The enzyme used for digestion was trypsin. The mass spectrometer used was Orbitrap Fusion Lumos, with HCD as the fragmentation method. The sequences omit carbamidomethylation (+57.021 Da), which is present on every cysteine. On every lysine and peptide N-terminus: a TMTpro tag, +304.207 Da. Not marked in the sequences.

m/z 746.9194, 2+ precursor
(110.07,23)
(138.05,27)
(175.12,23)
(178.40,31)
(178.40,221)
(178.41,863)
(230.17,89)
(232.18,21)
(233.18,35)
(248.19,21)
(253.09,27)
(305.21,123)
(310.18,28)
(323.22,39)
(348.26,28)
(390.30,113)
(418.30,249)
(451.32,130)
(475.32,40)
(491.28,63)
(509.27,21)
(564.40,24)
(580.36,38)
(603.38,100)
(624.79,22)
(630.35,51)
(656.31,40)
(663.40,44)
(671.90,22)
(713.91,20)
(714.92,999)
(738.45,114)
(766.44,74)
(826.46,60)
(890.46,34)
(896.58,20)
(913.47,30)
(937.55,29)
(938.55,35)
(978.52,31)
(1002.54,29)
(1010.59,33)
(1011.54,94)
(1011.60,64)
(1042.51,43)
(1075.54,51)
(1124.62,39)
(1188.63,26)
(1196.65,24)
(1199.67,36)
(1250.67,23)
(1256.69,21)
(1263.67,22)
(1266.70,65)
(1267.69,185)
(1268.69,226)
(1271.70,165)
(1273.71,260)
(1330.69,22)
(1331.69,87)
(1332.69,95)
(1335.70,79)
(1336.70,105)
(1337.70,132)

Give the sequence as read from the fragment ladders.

A precursor at m/z 746.9194 with charge 2+ means a neutral mass of 1491.824 Da.

y fragments, read from the C-terminus, starting with one water and one proton (19.018):
y1 451.32: +432.30 = K(+304.21)
y2 580.36: +129.04 = E
y4 890.46: +310.10 = a mass that would fit M(+15.99) + Y
y6 1075.54: +185.08 = a mass that would fit A + N, or G + Q
Final y -> MH+: 417.29 = L/I with the terminal +304.21

In the b series, reading runs from the N-terminus and begins at a proton (1.007):
b1 418.30: +417.29 = L/I with the terminal +304.21
b2 475.32: +57.02 = G
b3 603.38: +128.06 = Q
b4 766.44: +163.06 = Y
b5 913.47: +147.03 = M(+15.99)
b6 1042.51: +129.04 = E
Step from the final b ion to the whole peptide (MH+ - H2O): 432.31 = K(+304.21)

It matches LGQYM[Oxidation]EK, which is 1491.825 Da by calculation. Note that the steps do not separate L from I.

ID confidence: confident
Interpreted peaks: 305.21 = tag ion, 390.30 = a1, 418.30 = b1, 451.32 = y1, 475.32 = b2, 580.36 = y2, 603.38 = b3, 663.40 = y3-CH4SO, 714.92 = prec-CH4SO²⁺, 738.45 = a4, 766.44 = b4, 826.46 = y4-CH4SO, 890.46 = y4, 913.47 = b5, 978.52 = b6-CH4SO, 1011.54 = y6-CH4SO, 1042.51 = b6, 1075.54 = y6